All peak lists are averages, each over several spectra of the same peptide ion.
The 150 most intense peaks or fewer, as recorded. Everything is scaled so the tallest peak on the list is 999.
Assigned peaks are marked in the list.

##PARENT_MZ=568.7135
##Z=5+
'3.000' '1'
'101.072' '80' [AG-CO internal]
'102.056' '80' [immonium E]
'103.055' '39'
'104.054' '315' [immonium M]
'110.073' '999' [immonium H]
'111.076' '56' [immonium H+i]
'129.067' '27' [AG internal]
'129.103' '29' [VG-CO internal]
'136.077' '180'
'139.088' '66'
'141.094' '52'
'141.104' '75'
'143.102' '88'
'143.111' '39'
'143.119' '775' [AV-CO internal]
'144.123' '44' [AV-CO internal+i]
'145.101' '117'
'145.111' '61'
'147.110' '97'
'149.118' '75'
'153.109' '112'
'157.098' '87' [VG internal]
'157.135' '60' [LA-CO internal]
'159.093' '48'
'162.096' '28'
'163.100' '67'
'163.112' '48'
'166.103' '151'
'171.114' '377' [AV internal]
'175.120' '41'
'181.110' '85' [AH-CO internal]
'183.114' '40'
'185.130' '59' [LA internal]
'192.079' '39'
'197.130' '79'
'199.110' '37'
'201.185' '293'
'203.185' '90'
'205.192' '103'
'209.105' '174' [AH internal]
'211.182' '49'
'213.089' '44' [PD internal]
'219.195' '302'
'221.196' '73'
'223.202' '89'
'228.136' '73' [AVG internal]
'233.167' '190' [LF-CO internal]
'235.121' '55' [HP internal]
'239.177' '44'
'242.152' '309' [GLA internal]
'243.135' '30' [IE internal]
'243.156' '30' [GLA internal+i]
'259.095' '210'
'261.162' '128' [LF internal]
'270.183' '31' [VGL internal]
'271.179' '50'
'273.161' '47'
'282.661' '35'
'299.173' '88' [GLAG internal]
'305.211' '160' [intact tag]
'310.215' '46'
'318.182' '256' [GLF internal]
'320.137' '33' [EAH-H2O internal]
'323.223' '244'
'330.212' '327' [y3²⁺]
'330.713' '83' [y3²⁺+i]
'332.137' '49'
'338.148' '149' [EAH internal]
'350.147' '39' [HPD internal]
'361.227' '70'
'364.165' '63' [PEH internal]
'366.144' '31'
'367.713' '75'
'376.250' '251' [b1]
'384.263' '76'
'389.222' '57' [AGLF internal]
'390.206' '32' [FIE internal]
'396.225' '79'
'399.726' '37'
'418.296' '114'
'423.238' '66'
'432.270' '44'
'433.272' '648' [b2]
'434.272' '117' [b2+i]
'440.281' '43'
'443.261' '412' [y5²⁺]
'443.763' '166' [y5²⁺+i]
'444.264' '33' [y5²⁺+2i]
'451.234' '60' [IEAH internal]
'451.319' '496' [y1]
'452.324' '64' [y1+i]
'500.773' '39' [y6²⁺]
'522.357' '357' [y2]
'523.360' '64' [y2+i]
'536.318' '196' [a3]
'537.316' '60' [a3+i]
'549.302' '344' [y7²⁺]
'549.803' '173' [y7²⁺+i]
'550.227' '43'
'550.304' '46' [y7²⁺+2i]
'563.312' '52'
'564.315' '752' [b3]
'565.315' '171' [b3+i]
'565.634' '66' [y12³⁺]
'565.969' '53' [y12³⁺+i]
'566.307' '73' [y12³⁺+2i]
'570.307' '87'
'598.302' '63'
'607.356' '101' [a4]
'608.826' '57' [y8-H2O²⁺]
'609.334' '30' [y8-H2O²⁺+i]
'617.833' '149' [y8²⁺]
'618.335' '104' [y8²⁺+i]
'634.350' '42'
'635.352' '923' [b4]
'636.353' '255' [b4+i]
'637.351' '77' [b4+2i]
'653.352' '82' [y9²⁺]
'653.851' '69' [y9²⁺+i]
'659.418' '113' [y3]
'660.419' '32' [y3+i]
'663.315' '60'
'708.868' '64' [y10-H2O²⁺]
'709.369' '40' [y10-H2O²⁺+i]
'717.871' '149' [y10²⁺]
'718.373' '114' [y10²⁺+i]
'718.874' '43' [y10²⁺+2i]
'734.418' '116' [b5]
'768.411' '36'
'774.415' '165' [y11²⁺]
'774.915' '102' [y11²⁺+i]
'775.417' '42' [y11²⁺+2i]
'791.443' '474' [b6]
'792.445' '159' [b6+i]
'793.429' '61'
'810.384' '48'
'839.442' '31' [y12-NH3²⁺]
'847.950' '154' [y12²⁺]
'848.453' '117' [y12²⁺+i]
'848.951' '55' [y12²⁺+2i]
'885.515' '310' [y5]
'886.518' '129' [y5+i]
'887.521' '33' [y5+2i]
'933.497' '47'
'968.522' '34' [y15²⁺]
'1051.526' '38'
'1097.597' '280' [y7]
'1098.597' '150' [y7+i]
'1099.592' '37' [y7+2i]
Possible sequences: {"[+304.2054]-AGMAVGLAGLFIEAHPDPEHAK[+304.2054]": "near certain"}
Organism: Escherichia coli
Residues whose order the peaks leave open: A8-L10, P18-E19

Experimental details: The biological material was derived from Escherichia coli. Fragmentation | HCD.